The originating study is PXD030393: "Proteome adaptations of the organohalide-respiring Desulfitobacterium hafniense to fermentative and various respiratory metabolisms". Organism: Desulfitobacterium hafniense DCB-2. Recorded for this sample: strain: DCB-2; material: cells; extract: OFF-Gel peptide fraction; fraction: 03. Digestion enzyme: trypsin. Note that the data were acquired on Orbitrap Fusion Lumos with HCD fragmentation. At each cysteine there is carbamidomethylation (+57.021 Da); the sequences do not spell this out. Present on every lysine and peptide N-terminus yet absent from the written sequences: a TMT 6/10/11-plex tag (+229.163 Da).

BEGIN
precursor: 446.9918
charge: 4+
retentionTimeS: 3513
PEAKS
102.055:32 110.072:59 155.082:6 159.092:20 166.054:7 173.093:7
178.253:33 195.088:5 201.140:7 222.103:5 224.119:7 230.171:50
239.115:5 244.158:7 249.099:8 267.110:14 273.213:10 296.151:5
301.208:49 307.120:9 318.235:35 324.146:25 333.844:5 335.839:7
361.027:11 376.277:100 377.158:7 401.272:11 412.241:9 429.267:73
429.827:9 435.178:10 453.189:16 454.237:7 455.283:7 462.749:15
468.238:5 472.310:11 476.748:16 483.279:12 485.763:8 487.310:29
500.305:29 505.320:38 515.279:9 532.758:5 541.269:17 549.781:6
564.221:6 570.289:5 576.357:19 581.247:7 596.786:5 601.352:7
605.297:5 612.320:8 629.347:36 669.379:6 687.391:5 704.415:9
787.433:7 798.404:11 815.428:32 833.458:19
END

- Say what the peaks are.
  376.277 y1 | 505.320 y2 | 576.357 y3 | 704.415 y4 | 833.458 y5 | 485.763 y6²⁺ | 301.208 b1 | 429.267 b2 | 500.305 b3 | 629.347 b4 | 815.428 b5 | 476.748 b6²⁺ | 541.269 b7²⁺ | 605.297 b8²⁺ | 487.310 y2-H2O | 687.391 y4-NH3 | 570.289 y7-NH3²⁺ | 412.241 b2-NH3 | 483.279 b3-NH3 | 612.320 b4-NH3 | 798.404 b5-NH3 | 468.238 b6-NH3²⁺ | 532.758 b7-NH3²⁺ | 596.786 b8-NH3²⁺ | 273.213 a1 | 401.272 a2 | 472.310 a3 | 601.352 a4 | 787.433 a5 | 239.115 int HE-CO | 249.099 int HE-H2O | 267.110 int HE | 296.151 int WH-CO | 324.146 int WH | 435.178 int EWH-H2O | 453.189 int EWH | 581.247 int WHEQ | 102.055 E immonium | 110.072 H immonium | 159.092 W immonium | 230.171 intact tag

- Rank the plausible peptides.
  AQAEWHEQAQ(+0.98)K
ID confidence: 0.99

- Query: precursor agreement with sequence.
  Compared with the calculated m/z (446.9887), the error amounts to +6.8 ppm.